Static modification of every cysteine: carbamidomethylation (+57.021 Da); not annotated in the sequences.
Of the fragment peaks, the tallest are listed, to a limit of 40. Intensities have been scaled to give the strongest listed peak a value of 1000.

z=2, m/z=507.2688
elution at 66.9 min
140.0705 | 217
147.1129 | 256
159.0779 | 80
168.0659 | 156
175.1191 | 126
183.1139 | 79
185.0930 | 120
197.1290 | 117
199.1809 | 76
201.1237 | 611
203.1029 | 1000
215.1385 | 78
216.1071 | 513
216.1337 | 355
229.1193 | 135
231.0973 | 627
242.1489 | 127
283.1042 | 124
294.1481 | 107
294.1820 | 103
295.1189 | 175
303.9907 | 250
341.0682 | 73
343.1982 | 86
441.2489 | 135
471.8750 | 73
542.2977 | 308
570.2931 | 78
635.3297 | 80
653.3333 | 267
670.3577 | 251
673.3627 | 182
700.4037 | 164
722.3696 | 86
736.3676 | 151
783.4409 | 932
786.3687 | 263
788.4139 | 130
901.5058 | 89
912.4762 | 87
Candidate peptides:
- TEIQTFFK	secure
PTMs: none; Chemical formula: C48H72N10O14; Backbone bonds with an ion: 7 of 7; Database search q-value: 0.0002; From protein: ADP-ribosylation factor GTPase-activating protein 2 (ARFGAP2, A1L520); Stretches of unproven order: none
Matched peaks:
- 203.10: a2+
- 783.44: y6+
- 231.10: b2+
- 542.30: y4+
- 653.33: y5-NH3+
- 147.11: y1+
- 670.36: y5+
- 441.25: y3+
- 242.15: internal IQ
- 294.18: y2+
- 912.48: y7+
- 343.20: internal IQT

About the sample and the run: The sample was obtained from Bos taurus. Experimental condition: material: hypothalamic arcuate nucleus. Enzyme used for proteolysis: trypsin. Instrument = Q Exactive HF; fragmentation = HCD.